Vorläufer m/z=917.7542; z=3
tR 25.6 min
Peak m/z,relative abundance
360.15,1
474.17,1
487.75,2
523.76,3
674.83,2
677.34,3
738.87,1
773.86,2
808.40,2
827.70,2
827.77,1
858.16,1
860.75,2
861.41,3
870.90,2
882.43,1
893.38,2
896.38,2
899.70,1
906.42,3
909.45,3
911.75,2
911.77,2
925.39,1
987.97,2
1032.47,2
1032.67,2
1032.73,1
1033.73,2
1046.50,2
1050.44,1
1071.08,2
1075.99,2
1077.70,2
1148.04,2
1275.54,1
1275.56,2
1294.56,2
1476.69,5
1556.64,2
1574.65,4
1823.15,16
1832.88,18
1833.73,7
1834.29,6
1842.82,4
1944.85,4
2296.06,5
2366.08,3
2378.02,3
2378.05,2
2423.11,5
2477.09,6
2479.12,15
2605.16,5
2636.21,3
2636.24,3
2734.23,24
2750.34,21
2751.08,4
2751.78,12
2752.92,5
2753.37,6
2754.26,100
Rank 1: DGVGGASGSSKEQDETSIHTMSSEVQK [very high, 99%]
Modified residues: none
Theoretical neutral mass: 2750.2301 Da
Mass error: +3.9 ppm
Matched intensity: 17%
Backbone bonds with an ion: 14 of 26
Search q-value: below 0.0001
Residues whose order the peaks leave open: G2-G4, S7-G8, S9-E12, Q13-D14, E15-I18, S22-E24
Matched peaks:
y6: 677.34
y7: 808.40
y8: 909.45
y9: 1046.50
y9²⁺: 523.76
y13: 1476.69
y13²⁺: 738.87
y19²⁺: 1075.99
y21²⁺: 1148.04
y22: 2366.08
y23: 2423.11
y26: 2636.21
b12: 1032.47
b14: 1275.54
b19: 1842.82
b24: 2378.02
b25: 2477.09
b26: 2605.16
b17-H2O: 1574.65
b26-NH3²⁺: 1294.56
p-H2O³⁺: 911.75

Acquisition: Derived from Chryseobacterium nematophagum. Conditions of this sample: material: culture supernatant (secreted proteins); time: overnight culture; extract: TCA precipitation. The protease here was trypsin. The spectra were recorded on timsTOF HT.